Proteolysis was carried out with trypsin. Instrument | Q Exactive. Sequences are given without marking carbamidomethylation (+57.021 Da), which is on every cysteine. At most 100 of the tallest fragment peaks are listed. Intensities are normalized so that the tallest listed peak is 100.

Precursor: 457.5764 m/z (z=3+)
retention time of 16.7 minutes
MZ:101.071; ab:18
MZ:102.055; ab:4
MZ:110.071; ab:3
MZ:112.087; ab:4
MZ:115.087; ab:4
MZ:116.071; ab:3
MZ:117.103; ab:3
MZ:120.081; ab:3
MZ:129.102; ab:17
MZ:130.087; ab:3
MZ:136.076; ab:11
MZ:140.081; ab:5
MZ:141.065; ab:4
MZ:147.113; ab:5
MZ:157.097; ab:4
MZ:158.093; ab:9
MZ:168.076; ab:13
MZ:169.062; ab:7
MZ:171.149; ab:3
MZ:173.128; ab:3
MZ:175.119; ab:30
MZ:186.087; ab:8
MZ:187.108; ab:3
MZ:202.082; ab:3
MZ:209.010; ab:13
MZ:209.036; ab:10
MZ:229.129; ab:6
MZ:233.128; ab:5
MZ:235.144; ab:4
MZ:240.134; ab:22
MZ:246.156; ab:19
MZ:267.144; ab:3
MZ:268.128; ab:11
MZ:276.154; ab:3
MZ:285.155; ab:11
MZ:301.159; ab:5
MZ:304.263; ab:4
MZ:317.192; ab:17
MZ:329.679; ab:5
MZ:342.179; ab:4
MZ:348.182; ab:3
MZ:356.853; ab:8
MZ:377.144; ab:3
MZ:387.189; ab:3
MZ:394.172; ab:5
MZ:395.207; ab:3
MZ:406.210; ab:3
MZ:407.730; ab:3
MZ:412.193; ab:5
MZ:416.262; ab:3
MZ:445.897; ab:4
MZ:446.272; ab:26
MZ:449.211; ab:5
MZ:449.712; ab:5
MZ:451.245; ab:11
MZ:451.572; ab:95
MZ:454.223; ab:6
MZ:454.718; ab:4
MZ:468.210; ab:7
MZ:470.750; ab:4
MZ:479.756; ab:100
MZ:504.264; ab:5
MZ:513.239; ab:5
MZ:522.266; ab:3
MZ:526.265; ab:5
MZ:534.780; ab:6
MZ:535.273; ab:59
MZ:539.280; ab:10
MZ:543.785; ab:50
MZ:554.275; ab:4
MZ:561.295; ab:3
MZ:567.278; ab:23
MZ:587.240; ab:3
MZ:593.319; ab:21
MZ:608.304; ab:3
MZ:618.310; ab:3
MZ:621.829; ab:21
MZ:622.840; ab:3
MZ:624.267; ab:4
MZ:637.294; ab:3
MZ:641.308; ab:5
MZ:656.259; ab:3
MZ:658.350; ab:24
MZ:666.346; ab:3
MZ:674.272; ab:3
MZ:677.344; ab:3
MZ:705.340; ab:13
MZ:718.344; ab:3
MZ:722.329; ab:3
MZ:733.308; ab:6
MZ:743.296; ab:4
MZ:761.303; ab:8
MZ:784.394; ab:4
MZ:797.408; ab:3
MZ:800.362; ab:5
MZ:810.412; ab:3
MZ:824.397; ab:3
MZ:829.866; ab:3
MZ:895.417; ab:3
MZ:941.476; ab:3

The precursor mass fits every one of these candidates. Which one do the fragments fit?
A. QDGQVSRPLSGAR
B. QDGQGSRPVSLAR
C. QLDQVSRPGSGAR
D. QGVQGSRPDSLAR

Candidate D. Matching b and y ions: 4 for A, 4 for B, 4 for C and 14 for D.

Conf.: 0.99
Fragment matches: 175.119 -> y1+ | 246.156 -> y2+ | 446.272 -> y4+ | 561.295 -> y5+ | 658.350 -> y6+ | 329.679 -> y6++ | 407.730 -> y7++ | 451.245 -> y8++ | 479.756 -> y9++ | 543.785 -> y10++ | 593.319 -> y11++ | 621.829 -> y12++ | 186.087 -> b2+ | 285.155 -> b3+ | 229.129 -> y2-NH3+ | 941.476 -> y9-NH3+ | 470.750 -> y9-H2O++ | 534.780 -> y10-H2O++ | 535.273 -> y10-NH3++ | 168.076 -> b2-H2O+ | 169.062 -> b2-NH3+ | 267.144 -> b3-H2O+ | 268.128 -> b3-NH3+ | 395.207 -> b4-H2O+ | 348.182 -> b7-H2O++ | 454.223 -> b9-H2O++ | 454.718 -> b9-NH3++ | 554.275 -> b11-H2O++ | 101.071 -> a1+ | 158.093 -> a2+ | 451.572 -> parent-H2O+++ | 129.102 -> int. GV-CO | 157.097 -> int. GV | 301.159 -> int. GSR | 342.179 -> int. GVQG | 387.189 -> int. DSLA | 112.087 -> immonium R-NH3